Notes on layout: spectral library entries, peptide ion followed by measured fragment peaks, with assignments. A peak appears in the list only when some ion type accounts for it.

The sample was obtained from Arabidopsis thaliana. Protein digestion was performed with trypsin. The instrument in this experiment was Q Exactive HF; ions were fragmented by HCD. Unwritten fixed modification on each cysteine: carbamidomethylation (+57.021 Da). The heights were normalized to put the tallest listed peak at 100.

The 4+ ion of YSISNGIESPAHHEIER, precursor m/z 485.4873
102.06 9 immonium E
110.07 19 immonium H
136.08 100 immonium Y
173.13 15 int SI-CO
175.12 23 y1
201.12 11 int SI
223.11 8 a2
251.10 6 b2
410.71 15 y6++
446.23 3 y7++
494.75 31 y8++
546.29 8 y4
593.78 26 y10-H2O++
602.79 23 y10++
604.27 4 b6-H2O
622.28 10 b6
683.35 21 y5
Conf.: secure

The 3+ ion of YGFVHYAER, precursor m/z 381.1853
110.07 40 immonium H
120.08 13 immonium F
136.08 100 immonium Y
175.12 9 y1
205.10 8 int GF
375.20 7 y3
489.74 7 y8++
538.26 36 y4
675.32 13 y5
Conf.: secure